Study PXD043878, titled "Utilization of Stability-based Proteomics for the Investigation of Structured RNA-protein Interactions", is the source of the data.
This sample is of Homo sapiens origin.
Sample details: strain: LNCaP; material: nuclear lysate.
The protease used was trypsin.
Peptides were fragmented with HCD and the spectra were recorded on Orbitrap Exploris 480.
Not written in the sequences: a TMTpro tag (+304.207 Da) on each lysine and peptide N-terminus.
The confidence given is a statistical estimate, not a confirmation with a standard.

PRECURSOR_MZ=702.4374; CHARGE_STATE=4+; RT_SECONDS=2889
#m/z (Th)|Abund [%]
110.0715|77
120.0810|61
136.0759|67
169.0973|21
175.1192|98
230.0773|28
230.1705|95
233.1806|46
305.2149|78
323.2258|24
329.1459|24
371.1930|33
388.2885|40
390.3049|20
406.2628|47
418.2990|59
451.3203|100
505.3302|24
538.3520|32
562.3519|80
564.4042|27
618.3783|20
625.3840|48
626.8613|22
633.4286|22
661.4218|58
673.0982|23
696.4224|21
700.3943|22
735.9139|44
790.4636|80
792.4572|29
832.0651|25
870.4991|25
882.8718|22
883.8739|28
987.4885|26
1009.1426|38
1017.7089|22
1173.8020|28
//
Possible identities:
1. TVGVEPAADGKGVVVVIKR	99%
Chemical formula: C108[13C]21H223N27[15N]6O34
Theoretical neutral mass: 2805.7262 Da
Error: -2.0 ppm
Intensity explained: 37%
Cleavages seen: 9 of 18
Species: Homo sapiens
Residues the ladder does not order: P6-D9, G10-K11, G12-V13, V14-K18
Fragment assignments: 175.1192 = y1, 562.3519 = b3, 790.4636 = b5, 305.2149 = whole tag, 661.4218 = b4, 406.2628 = b1, 1009.1426 = y14^2, 1173.8020 = y8, 832.0651 = y10^2, 505.3302 = b2, 673.0982 = y14^3, 1017.7089 = y6, 633.4286 = a4